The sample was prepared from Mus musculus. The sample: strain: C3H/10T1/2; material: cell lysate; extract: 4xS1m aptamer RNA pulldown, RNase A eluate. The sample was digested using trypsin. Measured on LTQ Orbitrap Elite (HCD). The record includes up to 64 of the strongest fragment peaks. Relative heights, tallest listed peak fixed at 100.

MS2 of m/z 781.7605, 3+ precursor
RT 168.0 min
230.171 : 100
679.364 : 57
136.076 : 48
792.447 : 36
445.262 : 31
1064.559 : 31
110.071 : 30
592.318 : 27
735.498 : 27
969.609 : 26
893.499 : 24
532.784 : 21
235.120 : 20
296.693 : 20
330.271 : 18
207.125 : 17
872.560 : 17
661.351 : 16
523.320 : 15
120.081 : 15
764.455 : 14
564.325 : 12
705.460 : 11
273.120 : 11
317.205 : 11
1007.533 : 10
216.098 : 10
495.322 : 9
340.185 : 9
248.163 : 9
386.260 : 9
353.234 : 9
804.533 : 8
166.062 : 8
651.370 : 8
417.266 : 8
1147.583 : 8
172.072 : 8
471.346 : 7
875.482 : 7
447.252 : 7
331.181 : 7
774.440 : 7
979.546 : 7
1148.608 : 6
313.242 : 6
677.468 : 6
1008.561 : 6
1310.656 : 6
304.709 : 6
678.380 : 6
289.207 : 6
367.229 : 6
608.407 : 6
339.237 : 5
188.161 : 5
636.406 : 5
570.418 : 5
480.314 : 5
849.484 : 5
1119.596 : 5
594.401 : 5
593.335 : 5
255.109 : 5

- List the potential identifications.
  #1 [TMT6plex]-SQFSLTNGM[Oxidation]YPHK[TMT6plex]LVF (very high, 99%)

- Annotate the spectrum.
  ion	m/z
H immonium	110.07
F immonium	120.08
Y immonium	136.08
int NG	172.07
int PH-CO	207.13
int TN	216.10
tag ion	230.17
int PH	235.12
int TNG-H2O	255.11
int TNG	273.12
a1	289.21
b1	317.21
a2	417.27
b2	445.26
int HK[TMT6plex]	495.32
int K[TMT6plex]LV	570.42
int HK[TMT6plex]L	608.41
a4	651.37
b4-H2O	661.35
b4	679.36
int PHK[TMT6plex]L	705.46
y4	735.50
a5	764.46
b5-H2O	774.44
b5	792.45
int PHK[TMT6plex]LV	804.53
y5	872.56
b6-H2O	875.48
b6	893.50
y6	969.61
a7	979.55
b7	1007.53
b8	1064.56
b10-CH4SO	1310.66

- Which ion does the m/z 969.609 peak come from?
  The ion at m/z 969.609 is y6, corresponding to the last 6 residues (PHKLVF), charge 1+.